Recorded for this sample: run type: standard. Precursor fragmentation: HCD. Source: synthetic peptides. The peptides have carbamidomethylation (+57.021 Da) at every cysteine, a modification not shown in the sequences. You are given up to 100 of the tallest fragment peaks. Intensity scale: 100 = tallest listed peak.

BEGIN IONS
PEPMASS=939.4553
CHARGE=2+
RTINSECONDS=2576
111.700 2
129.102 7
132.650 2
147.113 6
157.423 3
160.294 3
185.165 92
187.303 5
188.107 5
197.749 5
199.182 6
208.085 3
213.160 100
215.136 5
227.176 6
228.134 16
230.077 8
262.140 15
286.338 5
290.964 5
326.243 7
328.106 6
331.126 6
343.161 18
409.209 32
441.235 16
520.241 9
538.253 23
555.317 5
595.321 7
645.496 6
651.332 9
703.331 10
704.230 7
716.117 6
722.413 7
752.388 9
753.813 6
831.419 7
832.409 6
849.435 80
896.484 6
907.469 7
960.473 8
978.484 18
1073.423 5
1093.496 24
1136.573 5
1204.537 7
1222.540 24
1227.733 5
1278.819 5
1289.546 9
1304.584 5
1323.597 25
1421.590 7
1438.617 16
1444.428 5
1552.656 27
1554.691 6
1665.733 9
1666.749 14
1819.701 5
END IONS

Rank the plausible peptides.
VIINDTEDEPTLEFDK (prob. 99%)

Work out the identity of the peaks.
  129.102 y1-H2O
  147.113 y1
  185.165 a2
  199.182 int II-CO
  213.160 b2
  227.176 int II
  228.134 int IN
  230.077 int ND
  262.140 y2
  326.243 b3
  331.126 int NDT
  343.161 int IND
  409.209 y3
  441.235 int EPTL
  520.241 y4-H2O
  538.253 y4
  555.317 b5
  651.332 y5
  703.331 int PTLEFD
  752.388 y6
  831.419 y7-H2O
  832.409 y7-NH3
  849.435 y7
  960.473 y8-H2O
  978.484 y8
  1093.496 y9
  1204.537 y10-H2O
  1222.540 y10
  1323.597 y11
  1421.590 y12-NH3
  1438.617 y12
  1552.656 y13
  1665.733 y14
  1666.749 y14 M+1

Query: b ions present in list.
b2, b3 and b5.